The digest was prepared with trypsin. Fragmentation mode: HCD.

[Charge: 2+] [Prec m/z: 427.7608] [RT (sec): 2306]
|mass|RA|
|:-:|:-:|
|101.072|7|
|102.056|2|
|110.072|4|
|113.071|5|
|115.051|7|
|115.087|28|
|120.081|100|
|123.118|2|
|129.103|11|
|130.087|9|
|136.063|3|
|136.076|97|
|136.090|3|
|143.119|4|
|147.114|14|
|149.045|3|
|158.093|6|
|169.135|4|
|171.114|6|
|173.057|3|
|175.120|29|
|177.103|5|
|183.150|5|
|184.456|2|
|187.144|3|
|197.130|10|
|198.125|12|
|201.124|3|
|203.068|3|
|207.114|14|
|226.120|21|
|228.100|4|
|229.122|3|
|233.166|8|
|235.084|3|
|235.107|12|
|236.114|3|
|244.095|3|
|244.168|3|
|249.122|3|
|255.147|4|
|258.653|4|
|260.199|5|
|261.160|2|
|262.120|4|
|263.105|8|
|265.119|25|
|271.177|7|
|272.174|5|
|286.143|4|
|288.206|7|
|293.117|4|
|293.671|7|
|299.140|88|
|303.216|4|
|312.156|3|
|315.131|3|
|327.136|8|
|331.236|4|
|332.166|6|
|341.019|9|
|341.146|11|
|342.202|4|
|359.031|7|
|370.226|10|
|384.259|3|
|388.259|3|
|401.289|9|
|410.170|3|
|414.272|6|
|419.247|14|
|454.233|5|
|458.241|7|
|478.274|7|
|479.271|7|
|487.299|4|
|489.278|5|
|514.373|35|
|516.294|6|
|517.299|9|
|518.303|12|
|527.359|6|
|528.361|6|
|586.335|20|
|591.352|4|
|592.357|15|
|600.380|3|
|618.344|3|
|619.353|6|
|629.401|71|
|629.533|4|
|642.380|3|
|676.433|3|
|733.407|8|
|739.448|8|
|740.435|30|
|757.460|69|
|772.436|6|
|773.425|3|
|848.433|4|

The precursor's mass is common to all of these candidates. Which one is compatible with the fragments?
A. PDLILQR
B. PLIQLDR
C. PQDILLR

PQDILLR, listed as C. b and y ions matched to peaks: 2 for A, 2 for B and 9 for C.

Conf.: 99%
Peak labels: Imm-Q at 101.07, y1-NH3 at 158.09, y1 at 175.12, a2 at 198.13, b2 at 226.12, y2-NH3 at 271.18, y2 at 288.21, b3 at 341.15, DIL internal at 342.20, y6-H2O²⁺ at 370.23, y3-NH3 at 384.26, y3 at 401.29, parent-NH3²⁺ at 419.25, b4 at 454.23, y4 at 514.37, y5 at 629.40, y6-H2O at 739.45, y6-NH3 at 740.44, y6 at 757.46